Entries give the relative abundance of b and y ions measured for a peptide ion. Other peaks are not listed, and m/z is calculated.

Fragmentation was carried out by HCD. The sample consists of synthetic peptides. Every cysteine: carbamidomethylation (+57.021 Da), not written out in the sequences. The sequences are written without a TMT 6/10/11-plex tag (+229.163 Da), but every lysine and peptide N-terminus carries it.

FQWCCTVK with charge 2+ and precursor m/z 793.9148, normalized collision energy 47
376.276 53 y1
377.239 100 b1
475.344 16 y2
505.297 69 b2
576.392 8 y3
691.377 11 b3
736.422 7 y4
851.407 5 b4
896.453 5 y5
1011.438 3 b5
1082.532 2 y6
1112.485 1 b6

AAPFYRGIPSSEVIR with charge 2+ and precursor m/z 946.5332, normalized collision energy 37
175.119 100 y1
288.203 10 y2
301.207 59 b1
372.244 56 b2
387.271 24 y3
616.366 7 b4
638.854 8 y11^2
753.401 38 b12^2
760.915 13 y13^2
787.431 25 y7
802.935 42 b13^2
859.477 26 b14^2
935.530 8 b6
957.536 25 y9
1105.636 6 b8

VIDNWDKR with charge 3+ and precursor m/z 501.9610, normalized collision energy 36
175.119 11 y1
266.692 100 y2^2
324.206 2 y3^2
329.239 10 b1
417.245 1 y4^2
442.323 5 b2
474.267 31 y5^2
531.780 1 y6^2
532.377 3 y2
557.350 22 b3
588.322 4 y7^2
665.382 5 b7^2
671.393 6 b4
972.499 12 b6

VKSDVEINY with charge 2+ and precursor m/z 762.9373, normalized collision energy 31
182.081 2 y1
296.124 8 y2
329.239 3 b1
409.208 1 y3
444.781 43 b4^2
494.316 9 b5^2
558.837 100 b6^2
615.379 53 b7^2
672.400 72 b8^2
686.497 2 b2
888.555 9 b4
987.624 5 b5
1116.667 23 b6
1196.636 3 y8
1229.751 9 b7
1343.793 1 b8

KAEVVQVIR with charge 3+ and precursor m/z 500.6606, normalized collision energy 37
175.119 59 y1
288.203 3 y2
294.218 8 b1^2
329.736 6 b2^2
387.271 5 y3
394.258 46 b3^2
443.792 34 b4^2
493.326 50 b5^2
515.330 9 y4
557.355 100 b6^2
606.889 32 b7^2
614.398 14 y5
663.431 11 b8^2
713.467 13 y6
787.508 4 b3
842.509 8 y7
886.576 4 b4
913.547 17 y8
985.645 6 b5
1113.703 6 b6

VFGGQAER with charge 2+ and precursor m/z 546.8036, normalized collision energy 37
175.119 100 y1
304.162 4 y2
329.239 35 b1
375.199 2 y3
476.307 11 b2
503.257 2 y4
533.328 9 b3
560.279 3 y5
590.350 19 b4
617.300 15 y6
718.409 40 b5
764.369 56 y7
789.446 22 b6
918.488 28 b7